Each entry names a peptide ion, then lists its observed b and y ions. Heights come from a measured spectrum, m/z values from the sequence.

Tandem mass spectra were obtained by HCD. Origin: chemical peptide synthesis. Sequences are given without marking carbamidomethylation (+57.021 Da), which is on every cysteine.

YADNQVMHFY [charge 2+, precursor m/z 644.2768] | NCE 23
(182.081 105) y1
(235.108 555) b2
(329.150 139) y2
(350.135 180) b3
(464.178 91) b4
(466.208 310) y3
(469.713 24) y7++
(480.206 78) b8++
(527.227 116) y8++
(553.740 162) b9++
(562.745 160) y9++
(592.236 147) b5
(597.249 408) y4
(691.305 108) b6
(696.317 384) y5
(822.345 49) b7
(824.376 157) y6
(938.419 196) y7
(959.404 134) b8
(1053.446 1000) y8
(1106.472 57) b9
(1124.483 280) y9

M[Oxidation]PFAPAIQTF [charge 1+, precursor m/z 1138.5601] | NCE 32
(166.086 232) y1
(245.095 729) b2
(267.134 71) y2
(392.164 989) b3
(395.193 262) y3
(463.201 887) b4
(508.277 65) y4
(560.254 90) b5
(631.291 287) b6
(676.366 1000) y6
(744.375 175) b7
(747.404 202) y7
(872.433 22) b8
(991.525 33) y9

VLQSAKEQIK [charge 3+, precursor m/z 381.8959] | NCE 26
(147.113 130) y1
(213.160 100) b2
(260.197 39) y2
(323.200 24) y5++
(341.218 6) b3
(358.719 29) y6++
(388.255 30) y3
(402.235 174) y7++
(428.250 3) b4
(442.745 1) b8++
(466.264 412) y8++
(499.287 33) b5
(517.298 90) y4
(522.806 1000) y9++
(627.382 3) b6
(645.393 58) y5
(716.430 78) y6
(756.425 1) b7
(803.462 308) y7
(884.484 4) b8
(931.521 11) y8

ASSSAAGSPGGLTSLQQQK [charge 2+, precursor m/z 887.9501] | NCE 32
(147.113 40) y1
(159.076 112) b2
(246.108 66) b3
(275.171 74) y2
(333.140 59) b4
(403.230 89) y3
(404.178 133) b5
(475.215 56) b6
(530.293 13) y10++
(531.289 219) y4
(578.820 162) y11++
(619.268 67) b8
(622.336 27) y12++
(644.373 144) y5
(686.365 14) y14++
(731.405 241) y6
(832.452 208) y7
(945.536 43) y8
(1002.558 90) y9
(1059.579 106) y10
(1156.632 1000) y11
(1243.664 136) y12
(1300.686 302) y13
(1371.723 174) y14
(1442.760 35) y15

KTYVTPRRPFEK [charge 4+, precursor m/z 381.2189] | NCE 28
(147.113 52) y1
(431.575 202) y10+++
(459.254 80) b11+++
(465.258 247) y11+++
(492.282 38) b4
(515.793 183) y8++
(520.277 18) y4
(565.327 1000) y9++
(646.859 437) y10++
(676.378 8) y5

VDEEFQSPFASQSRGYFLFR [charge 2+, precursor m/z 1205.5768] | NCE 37
(175.119 849) y1
(215.103 415) b2
(322.187 181) y2
(344.145 422) b3
(435.271 108) y3
(473.188 430) b4
(582.340 91) y4
(620.256 121) b5
(666.346 64) y11++
(745.403 109) y5
(748.315 39) b6
(788.407 326) y13++
(802.425 383) y6
(831.923 238) y14++
(895.952 73) y15++
(969.487 351) y16++
(1034.008 174) y17++
(1098.529 1000) y18++
(1156.043 48) y19++
(1575.807 74) y13
(1608.729 56) b14

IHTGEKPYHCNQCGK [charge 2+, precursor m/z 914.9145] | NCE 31
(251.150 630) b2
(352.198 164) b3
(364.165 258) y3
(538.262 223) b5
(666.357 302) b6
(766.297 181) y6
(789.843 850) y13++
(858.372 596) y14++
(903.356 166) y7
(1163.472 1000) y9
(1337.606 161) b11
(1578.679 189) y13

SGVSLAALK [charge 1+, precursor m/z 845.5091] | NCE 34
(145.061 25) b2
(147.113 309) y1
(244.129 315) b3
(260.197 361) y2
(331.161 468) b4
(331.234 919) y3
(402.271 1000) y4
(444.245 319) b5
(515.282 598) b6
(515.355 289) y5
(586.320 799) b7
(602.387 440) y6
(699.404 165) b8
(701.456 61) y7
(758.477 28) y8

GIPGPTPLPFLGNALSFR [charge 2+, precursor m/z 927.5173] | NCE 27
(175.119 23) y1
(325.187 39) b4
(523.287 67) b6
(561.309 38) y10++
(666.377 33) y12++
(733.424 105) b8
(764.405 47) y7
(765.427 78) y14++
(793.938 30) y15++
(842.464 1000) y16++
(1121.610 248) y10
(1234.694 26) y11
(1331.747 299) y12
(1332.731 162) b14
(1529.848 49) y14
(1586.869 38) y15